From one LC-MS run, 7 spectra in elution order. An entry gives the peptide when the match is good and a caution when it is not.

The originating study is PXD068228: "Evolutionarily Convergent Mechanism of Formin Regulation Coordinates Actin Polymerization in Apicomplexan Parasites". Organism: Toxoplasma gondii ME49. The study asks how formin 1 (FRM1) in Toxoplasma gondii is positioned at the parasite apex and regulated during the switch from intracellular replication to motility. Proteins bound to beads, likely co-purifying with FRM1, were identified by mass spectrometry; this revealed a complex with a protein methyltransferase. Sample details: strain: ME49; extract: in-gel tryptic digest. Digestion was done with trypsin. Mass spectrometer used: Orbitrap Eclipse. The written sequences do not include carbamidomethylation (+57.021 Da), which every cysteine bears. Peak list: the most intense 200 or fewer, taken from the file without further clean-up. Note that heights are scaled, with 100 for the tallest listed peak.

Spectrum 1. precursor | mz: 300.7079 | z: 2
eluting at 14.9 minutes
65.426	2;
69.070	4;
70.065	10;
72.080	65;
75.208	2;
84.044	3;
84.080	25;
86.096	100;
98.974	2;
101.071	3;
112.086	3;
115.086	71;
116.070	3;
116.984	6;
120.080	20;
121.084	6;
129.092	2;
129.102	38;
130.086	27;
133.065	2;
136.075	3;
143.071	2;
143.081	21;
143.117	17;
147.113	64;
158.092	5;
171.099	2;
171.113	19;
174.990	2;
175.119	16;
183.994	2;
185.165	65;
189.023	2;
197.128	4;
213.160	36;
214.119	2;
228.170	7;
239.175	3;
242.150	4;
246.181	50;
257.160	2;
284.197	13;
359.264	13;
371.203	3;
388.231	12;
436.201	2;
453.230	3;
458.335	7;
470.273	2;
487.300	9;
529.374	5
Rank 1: unidentified

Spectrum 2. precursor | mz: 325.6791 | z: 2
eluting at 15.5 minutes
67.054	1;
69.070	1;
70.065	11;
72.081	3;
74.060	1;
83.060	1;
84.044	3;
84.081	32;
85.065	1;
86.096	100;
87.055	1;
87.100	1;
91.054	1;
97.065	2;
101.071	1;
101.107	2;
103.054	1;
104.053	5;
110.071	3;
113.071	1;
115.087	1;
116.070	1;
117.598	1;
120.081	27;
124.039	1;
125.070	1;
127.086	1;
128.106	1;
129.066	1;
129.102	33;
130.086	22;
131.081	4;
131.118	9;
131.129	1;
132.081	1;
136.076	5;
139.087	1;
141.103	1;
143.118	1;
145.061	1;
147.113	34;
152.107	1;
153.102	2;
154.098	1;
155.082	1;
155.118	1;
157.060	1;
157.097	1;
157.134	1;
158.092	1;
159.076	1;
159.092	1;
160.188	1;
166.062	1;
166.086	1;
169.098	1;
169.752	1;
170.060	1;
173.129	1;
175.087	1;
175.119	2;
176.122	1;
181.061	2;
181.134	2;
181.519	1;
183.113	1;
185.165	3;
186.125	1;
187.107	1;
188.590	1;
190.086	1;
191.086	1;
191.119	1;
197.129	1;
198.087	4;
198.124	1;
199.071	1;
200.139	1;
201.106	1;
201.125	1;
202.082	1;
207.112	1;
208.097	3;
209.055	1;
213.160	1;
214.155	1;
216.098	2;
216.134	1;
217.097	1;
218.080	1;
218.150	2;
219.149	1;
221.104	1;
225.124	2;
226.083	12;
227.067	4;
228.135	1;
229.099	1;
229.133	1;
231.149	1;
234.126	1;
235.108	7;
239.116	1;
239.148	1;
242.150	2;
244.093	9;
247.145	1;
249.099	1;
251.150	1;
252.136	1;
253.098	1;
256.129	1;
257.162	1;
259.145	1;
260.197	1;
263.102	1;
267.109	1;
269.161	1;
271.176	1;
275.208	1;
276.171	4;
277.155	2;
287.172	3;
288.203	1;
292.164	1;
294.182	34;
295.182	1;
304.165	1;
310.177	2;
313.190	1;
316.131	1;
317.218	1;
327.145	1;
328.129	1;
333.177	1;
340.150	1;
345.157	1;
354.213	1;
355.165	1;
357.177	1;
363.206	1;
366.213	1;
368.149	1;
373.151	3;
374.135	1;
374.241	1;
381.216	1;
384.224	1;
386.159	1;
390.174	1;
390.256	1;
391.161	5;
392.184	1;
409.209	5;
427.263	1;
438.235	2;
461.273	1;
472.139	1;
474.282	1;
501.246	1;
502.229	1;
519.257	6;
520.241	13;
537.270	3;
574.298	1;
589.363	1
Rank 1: no reliable match
Seems to contain ions of: KSAPMSGGIK (3+, m/z 325.85): y1+ 147.113, b2+ 216.134, y2+ 260.197, b3+ 287.172, y3+ 317.218, y4+ 374.241, b4+ 384.224, y5+ 461.273

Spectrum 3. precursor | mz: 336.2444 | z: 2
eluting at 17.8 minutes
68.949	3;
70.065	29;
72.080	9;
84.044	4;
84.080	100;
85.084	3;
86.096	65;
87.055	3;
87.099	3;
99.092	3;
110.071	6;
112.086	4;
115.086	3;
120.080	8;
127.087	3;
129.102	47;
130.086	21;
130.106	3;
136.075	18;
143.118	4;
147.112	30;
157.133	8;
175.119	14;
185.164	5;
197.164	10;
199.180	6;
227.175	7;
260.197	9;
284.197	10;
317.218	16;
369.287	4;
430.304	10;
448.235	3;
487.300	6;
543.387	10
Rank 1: unidentified

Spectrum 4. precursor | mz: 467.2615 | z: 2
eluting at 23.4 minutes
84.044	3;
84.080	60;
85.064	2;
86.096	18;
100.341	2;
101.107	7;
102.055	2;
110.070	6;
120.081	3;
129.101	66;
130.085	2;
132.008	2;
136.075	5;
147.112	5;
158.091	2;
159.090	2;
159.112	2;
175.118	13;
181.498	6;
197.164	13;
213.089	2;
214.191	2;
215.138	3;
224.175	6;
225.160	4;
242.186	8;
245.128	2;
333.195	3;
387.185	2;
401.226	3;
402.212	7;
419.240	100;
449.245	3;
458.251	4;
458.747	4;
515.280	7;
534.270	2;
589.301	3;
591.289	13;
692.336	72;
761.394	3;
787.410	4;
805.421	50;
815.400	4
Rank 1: KLTGDPFR
Assignment confidence: high
Other contenders: none
Calculated mass: 932.5080 Da | Backbone bonds with an ion: 6 of 7 | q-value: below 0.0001
Peak annotations:
84.080  immonium K-NH3
86.096  immonium L/I
101.107  a1+
120.081  immonium F
158.091  y1-NH3+
175.118  y1+
213.089  int DP
214.191  a2+
215.138  int LT
224.175  b2-H2O+
225.160  b2-NH3+
242.186  b2+
245.128  int PF
387.185  int LTGD
401.226  y3-H2O+
402.212  y3-NH3+
419.240  y3+
458.251  p-H2O++
458.747  p-NH3++
515.280  b5+
534.270  y4+
591.289  y5+
692.336  y6+
787.410  y7-H2O+
805.421  y7+

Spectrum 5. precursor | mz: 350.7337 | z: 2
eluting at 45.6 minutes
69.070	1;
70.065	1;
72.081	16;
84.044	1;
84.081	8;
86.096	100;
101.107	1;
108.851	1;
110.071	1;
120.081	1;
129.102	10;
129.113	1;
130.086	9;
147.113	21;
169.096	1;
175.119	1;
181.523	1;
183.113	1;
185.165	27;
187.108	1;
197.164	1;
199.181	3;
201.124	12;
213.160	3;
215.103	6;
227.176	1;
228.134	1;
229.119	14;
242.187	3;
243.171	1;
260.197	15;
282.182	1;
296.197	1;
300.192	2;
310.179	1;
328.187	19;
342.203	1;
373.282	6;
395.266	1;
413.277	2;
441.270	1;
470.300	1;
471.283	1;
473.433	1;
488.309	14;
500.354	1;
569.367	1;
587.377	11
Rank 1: no confident match

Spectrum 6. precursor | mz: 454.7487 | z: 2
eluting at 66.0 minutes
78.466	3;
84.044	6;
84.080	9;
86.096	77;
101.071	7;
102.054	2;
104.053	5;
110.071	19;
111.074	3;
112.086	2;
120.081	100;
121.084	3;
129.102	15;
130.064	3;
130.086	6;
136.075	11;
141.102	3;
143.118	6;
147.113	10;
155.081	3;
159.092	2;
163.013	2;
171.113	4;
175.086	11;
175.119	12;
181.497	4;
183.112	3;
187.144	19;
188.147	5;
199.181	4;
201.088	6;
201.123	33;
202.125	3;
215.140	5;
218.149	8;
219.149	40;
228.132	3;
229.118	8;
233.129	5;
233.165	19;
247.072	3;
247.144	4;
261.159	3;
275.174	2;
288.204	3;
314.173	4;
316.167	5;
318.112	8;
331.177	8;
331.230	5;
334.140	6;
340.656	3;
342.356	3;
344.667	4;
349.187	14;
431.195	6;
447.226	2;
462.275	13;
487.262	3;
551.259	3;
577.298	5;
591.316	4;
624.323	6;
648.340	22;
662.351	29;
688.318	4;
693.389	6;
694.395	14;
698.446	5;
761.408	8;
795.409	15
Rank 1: LFADMLAK
Assignment confidence: high
Other contenders: none
Calculated mass: 907.4837 Da | Backbone bonds with an ion: 7 of 7 | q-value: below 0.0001
Peak annotations:
84.080  immonium K-NH3
86.096  immonium L/I
104.053  immonium M
120.081  immonium F
121.084  immonium F isotope
129.102  y1-H2O+
130.086  y1-NH3+
147.113  y1+
201.123  y2-NH3+
202.125  y2-NH3+ isotope
218.149  y2+
233.165  a2+
247.072  int DM
261.159  b2+
316.167  int MLA
318.112  int ADM
331.230  y3+
334.140  int FAD
431.195  int ADML
447.226  b4+
462.275  y4+
577.298  y5+
648.340  y6+
795.409  y7+

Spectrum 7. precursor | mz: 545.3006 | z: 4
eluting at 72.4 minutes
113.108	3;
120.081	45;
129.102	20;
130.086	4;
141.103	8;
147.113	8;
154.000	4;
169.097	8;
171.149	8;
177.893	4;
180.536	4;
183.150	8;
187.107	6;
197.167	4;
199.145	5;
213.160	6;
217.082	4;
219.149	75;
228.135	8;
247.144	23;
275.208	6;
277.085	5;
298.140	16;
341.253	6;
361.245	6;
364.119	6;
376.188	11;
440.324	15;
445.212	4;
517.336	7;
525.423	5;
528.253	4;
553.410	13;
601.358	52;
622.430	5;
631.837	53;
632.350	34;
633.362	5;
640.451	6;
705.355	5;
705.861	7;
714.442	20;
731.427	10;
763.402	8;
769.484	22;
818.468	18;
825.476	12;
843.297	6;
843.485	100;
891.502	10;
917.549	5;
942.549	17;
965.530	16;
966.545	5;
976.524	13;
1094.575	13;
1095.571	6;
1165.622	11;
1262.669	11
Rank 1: KLVVLSEM(+15.99)PAEFSVDELKK
Assignment confidence: high
Other contenders: none
Calculated mass: 2177.1654 Da | Backbone bonds with an ion: 14 of 18 | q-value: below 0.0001
Peak annotations:
120.081  immonium F
129.102  y1-H2O+
130.086  y1-NH3+
147.113  y1+
275.208  y2+
298.140  int PAE
341.253  b3+
364.119  int SEM(+15.99)
440.324  b4+
445.212  int PAEF
517.336  y4+
553.410  b5+
622.430  b6-H2O+
631.837  y11++
640.451  b6+
705.355  y12++
705.861  y12++ isotope
731.427  y6+
769.484  b7+
818.468  y7+
965.530  y8+
1094.575  y9+
1095.571  y9+ isotope
1165.622  y10+
1262.669  y11+